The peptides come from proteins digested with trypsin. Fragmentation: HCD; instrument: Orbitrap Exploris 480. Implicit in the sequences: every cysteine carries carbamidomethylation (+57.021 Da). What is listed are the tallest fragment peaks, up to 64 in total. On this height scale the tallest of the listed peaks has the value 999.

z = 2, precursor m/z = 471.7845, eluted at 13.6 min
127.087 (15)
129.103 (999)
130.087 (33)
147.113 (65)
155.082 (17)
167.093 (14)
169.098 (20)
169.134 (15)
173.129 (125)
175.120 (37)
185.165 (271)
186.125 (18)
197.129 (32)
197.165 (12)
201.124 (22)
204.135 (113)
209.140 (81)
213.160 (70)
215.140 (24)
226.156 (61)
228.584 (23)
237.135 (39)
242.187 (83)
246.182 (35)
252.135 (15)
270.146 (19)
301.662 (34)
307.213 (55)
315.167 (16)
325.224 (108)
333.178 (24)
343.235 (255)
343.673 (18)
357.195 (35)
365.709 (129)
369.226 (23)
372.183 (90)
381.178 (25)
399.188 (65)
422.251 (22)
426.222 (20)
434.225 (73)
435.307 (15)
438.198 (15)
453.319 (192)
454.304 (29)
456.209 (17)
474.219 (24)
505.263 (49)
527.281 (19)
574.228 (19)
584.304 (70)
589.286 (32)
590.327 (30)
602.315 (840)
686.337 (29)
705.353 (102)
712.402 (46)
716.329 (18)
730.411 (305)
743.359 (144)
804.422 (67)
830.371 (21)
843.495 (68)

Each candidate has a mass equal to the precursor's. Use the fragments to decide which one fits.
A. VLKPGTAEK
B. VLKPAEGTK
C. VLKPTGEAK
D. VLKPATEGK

Option: D; peptide: VLKPATEGK. Counting the matched b and y ions gives 9 for A, 10 for B, 9 for C and 12 for D.

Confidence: 99%
Assignments: y1-18 = 129.103; y1-17 = 130.087; y1 = 147.113; internal PA = 169.098; a2 = 185.165; y2-18 = 186.125; y2 = 204.135; b2 = 213.160; internal KP = 226.156; internal LK = 242.187; internal PAT-18 = 252.135; internal PAT = 270.146; y6^2 = 301.662; y3-18 = 315.167; y3 = 333.178; y7-17^2 = 357.195; y7^2 = 365.709; internal PATE = 399.188; y8^2 = 422.251; y4 = 434.225; internal PATEG = 456.209; y5 = 505.263; y6-18 = 584.304; y6 = 602.315; y7-18 = 712.402; y7 = 730.411; y8 = 843.495